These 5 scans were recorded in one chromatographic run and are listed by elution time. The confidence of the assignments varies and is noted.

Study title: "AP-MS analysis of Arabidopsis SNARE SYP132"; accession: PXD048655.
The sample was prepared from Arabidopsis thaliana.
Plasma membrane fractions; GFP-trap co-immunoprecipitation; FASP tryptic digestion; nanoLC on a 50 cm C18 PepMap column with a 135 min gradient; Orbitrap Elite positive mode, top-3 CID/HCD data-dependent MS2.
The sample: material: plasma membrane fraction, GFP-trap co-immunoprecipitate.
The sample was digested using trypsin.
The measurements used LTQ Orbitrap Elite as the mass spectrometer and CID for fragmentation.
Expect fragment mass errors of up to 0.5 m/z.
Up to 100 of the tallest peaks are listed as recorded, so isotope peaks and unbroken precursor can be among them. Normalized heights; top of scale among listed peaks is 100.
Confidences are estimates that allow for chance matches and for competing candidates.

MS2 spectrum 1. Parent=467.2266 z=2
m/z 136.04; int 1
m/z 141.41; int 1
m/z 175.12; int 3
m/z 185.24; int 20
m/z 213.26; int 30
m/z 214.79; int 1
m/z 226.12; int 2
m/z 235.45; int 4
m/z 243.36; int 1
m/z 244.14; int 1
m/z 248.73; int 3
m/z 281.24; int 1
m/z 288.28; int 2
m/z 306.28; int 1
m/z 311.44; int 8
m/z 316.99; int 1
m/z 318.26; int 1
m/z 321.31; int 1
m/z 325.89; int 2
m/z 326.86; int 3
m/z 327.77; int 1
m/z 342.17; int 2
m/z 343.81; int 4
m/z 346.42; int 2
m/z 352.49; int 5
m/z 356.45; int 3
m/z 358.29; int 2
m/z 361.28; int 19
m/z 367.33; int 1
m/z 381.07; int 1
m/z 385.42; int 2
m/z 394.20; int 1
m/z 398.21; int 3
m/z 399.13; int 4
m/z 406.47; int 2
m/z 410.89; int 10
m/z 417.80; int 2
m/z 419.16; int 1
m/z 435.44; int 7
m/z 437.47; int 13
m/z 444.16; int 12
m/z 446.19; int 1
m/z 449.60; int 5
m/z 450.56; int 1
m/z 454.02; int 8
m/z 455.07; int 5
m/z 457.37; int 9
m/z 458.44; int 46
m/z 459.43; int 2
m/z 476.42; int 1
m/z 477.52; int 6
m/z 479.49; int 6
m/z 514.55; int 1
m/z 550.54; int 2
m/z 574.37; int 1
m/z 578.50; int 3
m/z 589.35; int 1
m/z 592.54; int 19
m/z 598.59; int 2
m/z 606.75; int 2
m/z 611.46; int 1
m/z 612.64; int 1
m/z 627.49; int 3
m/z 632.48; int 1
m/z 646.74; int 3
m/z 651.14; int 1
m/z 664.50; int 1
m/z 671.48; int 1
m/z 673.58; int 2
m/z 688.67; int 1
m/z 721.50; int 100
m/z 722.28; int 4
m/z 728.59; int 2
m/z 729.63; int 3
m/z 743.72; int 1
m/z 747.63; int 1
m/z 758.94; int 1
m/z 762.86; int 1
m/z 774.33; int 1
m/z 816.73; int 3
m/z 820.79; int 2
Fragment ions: 175.12 [y1 +R] | 477.52 [y4 +GNM] | 592.54 [y5 +N[+0.9840]] | 721.50 [y6 +E] | 361.28 [y6++] | 410.89 [y7++ +V] | 213.26 [b2 +LV] | 457.37 [b4 +EN[+0.9840]] | 185.24 [a2] | 458.44 [precursor-H2O++]
Proposed sequence: LVEN[+0.9840]GNMR (secure)
Observed mass: 932.439 Da

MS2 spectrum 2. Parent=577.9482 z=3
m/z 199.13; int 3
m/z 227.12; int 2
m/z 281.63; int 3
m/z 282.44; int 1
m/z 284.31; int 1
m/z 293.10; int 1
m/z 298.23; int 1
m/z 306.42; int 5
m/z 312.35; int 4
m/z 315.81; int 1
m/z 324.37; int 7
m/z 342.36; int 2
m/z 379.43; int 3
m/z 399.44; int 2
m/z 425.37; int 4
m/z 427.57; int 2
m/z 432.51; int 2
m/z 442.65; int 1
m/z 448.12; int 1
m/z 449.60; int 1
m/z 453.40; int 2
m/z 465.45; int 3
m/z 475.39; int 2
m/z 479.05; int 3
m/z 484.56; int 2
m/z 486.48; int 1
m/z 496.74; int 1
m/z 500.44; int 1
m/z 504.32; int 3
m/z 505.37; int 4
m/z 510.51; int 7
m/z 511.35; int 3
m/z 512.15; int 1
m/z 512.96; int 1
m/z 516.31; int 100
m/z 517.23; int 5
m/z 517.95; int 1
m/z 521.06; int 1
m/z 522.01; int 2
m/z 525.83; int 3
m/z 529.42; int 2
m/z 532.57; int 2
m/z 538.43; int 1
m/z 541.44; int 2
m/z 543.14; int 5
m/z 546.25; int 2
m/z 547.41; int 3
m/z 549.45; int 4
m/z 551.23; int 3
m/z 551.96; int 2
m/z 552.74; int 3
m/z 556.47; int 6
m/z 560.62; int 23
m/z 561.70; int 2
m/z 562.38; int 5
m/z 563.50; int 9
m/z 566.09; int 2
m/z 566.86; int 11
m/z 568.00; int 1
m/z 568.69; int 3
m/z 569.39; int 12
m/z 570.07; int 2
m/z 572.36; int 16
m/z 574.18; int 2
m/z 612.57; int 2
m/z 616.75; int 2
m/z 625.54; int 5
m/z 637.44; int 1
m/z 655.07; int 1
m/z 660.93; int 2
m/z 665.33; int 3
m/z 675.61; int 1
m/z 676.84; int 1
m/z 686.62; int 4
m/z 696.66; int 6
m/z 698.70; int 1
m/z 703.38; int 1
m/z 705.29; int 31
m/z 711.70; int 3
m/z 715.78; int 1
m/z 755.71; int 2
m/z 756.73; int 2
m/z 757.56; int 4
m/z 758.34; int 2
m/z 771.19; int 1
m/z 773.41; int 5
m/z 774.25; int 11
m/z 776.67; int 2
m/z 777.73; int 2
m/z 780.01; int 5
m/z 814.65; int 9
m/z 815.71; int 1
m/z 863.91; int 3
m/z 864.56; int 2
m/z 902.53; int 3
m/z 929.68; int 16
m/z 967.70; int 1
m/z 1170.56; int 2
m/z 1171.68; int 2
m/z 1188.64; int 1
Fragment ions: 312.35 [y2 +HR] | 425.37 [y3 +L] | 562.38 [y4 +H] | 432.51 [y7++ +STI] | 560.62 [y9++ +QQ] | 705.29 [y11++ +C[+57.0215]E] | 773.41 [y12++ +H] | 516.31 [y12+++] | 324.37 [b3 +SVH] | 572.36 [precursor-H2O+++]
Proposed sequence: SVHC[+57.0215]EQQSTIHLHR (secure)
Observed mass: 1730.823 Da

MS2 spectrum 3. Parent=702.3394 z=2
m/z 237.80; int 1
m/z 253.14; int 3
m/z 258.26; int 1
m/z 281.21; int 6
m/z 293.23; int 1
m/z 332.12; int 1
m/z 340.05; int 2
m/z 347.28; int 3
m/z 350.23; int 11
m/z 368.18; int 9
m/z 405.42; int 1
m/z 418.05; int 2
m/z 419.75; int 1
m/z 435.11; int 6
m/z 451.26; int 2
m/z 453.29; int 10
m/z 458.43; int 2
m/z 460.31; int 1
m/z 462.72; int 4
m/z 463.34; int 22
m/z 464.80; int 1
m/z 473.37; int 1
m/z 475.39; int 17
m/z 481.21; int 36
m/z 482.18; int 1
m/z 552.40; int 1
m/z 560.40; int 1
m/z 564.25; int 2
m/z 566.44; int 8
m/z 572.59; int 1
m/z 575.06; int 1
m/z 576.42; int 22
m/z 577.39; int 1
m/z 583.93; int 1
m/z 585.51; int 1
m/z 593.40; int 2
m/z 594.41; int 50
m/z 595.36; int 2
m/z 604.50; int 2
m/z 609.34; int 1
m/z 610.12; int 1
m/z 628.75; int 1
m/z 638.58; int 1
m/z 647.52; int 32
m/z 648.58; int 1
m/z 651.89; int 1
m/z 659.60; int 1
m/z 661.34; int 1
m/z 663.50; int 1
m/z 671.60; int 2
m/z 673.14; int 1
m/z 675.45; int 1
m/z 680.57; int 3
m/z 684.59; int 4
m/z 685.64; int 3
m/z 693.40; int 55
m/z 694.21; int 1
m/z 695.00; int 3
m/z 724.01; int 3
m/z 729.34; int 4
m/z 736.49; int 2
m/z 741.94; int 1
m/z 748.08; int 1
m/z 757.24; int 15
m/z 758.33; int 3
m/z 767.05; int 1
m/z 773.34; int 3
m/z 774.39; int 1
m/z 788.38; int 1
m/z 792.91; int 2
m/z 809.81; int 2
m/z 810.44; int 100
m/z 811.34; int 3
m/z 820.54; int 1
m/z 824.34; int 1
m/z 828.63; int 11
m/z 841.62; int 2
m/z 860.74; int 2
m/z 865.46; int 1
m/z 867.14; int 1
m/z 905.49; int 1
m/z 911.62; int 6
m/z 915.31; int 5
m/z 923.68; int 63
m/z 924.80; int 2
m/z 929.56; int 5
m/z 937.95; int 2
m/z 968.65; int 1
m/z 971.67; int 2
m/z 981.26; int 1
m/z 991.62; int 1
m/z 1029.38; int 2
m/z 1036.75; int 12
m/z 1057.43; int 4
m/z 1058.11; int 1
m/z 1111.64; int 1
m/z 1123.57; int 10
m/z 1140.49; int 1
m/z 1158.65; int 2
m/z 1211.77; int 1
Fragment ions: 347.28 [y3 +TAR] | 475.39 [y5 +GA] | 647.52 [y7 +AT] | 810.44 [y8 +Y] | 923.68 [y9 +I] | 1036.75 [y10 +I] | 1123.57 [y11 +S] | 281.21 [b2 +C[+39.9949]H] | 368.18 [b3 +S] | 481.21 [b4 +I] | 594.41 [b5 +I] | 757.24 [b6 +Y] | 828.63 [b7 +A] | 929.56 [b8 +T] | 1057.43 [b10 +GA] | 1158.65 [b11 +T] | 350.23 [b3-H2O] | 463.34 [b4-H2O] | 911.62 [b8-H2O] | 253.14 [a2] | 453.29 [a4] | 566.44 [a5] | 576.42 [y6 or b5-H2O] | 693.40 [precursor-H2O++] | 482.18 [b4 13C] | 595.36 [b5 13C] | 648.58 [y7 13C] | 758.33 [b6 13C] | 811.34 [y8 13C] | 924.80 [y9 13C]
Proposed sequence: C[+39.9949]HSIIYATGATAR (favoured)
Observed mass: 1402.664 Da

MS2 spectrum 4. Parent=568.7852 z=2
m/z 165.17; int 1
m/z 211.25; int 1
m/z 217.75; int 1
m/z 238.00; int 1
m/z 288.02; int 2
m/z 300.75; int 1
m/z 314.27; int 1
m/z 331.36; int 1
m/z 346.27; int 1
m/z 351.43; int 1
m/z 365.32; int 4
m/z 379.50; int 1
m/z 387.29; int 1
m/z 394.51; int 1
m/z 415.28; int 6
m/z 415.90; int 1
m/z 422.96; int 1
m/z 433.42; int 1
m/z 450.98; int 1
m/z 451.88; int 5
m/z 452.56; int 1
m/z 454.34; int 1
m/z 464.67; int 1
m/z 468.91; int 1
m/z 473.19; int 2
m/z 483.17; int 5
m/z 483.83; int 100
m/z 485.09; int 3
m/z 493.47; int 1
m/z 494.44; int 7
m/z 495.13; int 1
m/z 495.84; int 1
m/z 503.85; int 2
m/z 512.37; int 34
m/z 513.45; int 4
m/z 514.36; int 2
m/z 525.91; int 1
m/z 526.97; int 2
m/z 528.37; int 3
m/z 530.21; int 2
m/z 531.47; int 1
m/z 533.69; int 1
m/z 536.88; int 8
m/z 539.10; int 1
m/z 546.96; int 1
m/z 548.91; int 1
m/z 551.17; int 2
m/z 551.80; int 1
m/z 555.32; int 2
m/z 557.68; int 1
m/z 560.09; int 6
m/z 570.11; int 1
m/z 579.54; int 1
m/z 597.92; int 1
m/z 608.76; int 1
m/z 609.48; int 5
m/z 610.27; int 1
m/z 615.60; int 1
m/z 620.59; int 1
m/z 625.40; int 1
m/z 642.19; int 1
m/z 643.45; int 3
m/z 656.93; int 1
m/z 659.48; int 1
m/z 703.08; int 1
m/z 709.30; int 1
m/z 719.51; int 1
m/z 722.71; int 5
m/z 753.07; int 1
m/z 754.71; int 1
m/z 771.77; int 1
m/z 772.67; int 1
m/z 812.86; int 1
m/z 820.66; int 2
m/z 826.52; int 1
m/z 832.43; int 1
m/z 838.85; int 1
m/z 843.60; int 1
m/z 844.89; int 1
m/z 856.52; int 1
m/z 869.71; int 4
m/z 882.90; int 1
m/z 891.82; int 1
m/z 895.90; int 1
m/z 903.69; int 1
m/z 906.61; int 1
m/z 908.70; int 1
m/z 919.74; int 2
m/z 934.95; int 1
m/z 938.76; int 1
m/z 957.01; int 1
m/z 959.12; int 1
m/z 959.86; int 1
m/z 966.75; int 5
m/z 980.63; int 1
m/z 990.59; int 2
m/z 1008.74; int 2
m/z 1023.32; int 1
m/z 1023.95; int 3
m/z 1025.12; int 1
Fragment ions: 365.32 [y3 +FAK] | 494.44 [y4 +E] | 609.48 [y5 +N[+0.9840]] | 722.71 [y6 +L] | 869.71 [y7 +M[+15.9949]] | 966.75 [y8 +P] | 483.83 [y8++] | 512.37 [y9++ +G] | 415.28 [b4] | 528.37 [b5 +L] | 643.45 [b6 +N[+0.9840]] | 919.74 [b8 +EF] | 560.09 [precursor-H2O++]
Proposed sequence: IGPM[+15.9949]LN[+0.9840]EFAK (secure)
Observed mass: 1135.556 Da

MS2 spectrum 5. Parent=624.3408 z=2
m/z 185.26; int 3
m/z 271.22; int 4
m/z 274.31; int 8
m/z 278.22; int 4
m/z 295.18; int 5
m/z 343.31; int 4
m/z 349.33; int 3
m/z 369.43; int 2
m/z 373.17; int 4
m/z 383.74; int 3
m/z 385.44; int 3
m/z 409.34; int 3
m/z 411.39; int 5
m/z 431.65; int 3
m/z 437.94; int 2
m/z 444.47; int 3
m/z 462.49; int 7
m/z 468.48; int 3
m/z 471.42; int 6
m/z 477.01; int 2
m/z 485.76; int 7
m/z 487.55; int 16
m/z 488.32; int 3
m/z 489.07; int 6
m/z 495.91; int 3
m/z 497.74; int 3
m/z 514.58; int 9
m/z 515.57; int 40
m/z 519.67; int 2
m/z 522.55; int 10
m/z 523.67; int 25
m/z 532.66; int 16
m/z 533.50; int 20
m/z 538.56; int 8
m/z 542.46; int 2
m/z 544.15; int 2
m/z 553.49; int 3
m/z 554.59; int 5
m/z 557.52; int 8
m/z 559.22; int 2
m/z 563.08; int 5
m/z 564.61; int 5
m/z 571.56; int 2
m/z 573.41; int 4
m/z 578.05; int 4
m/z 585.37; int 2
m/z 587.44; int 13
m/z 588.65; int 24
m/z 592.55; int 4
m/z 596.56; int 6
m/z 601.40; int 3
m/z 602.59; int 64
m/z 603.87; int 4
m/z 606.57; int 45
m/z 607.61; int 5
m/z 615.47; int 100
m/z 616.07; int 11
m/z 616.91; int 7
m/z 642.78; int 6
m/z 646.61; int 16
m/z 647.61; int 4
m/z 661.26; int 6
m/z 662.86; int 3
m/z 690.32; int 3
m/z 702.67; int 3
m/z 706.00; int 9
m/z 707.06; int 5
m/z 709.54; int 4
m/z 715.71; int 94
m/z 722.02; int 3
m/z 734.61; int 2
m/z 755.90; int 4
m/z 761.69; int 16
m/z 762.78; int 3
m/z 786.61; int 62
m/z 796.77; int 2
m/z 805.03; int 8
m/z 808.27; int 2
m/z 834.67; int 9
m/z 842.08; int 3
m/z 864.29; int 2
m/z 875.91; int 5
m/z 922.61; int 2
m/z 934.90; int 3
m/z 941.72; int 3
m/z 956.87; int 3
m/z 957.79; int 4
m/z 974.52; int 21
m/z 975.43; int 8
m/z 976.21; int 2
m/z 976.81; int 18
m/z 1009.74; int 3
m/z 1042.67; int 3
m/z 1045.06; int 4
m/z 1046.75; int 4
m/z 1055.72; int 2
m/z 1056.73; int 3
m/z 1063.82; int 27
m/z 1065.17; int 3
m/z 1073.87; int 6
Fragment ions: 274.31 [y2 +VR] | 487.55 [y4 +NV] | 602.59 [y5 +D] | 715.71 [y6 +I] | 786.61 [y7 +A] | 976.81 [y8 +W[+3.9949]] | 1063.82 [y9 +S] | 532.66 [y9++] | 185.26 [b2 +AL] | 462.49 [b4 +SW[+3.9949]] | 533.50 [b5 +A] | 646.61 [b6 +I] | 761.69 [b7 +D] | 974.52 [b9 +NV] | 1073.87 [b10 +V] | 523.67 [y9-H2O++] | 444.47 [b4-H2O] | 515.57 [b5-H2O] | 957.79 [b9-NH3] | 1055.72 [b10-H2O] | 1056.73 [b10-NH3] | 615.47 [precursor-H2O++] | 647.61 [b6 13C] | 762.78 [b7 13C] | 975.43 [b9 13C]
Proposed sequence: ALSW[+3.9949]AIDNVVR (probable)
Observed mass: 1246.667 Da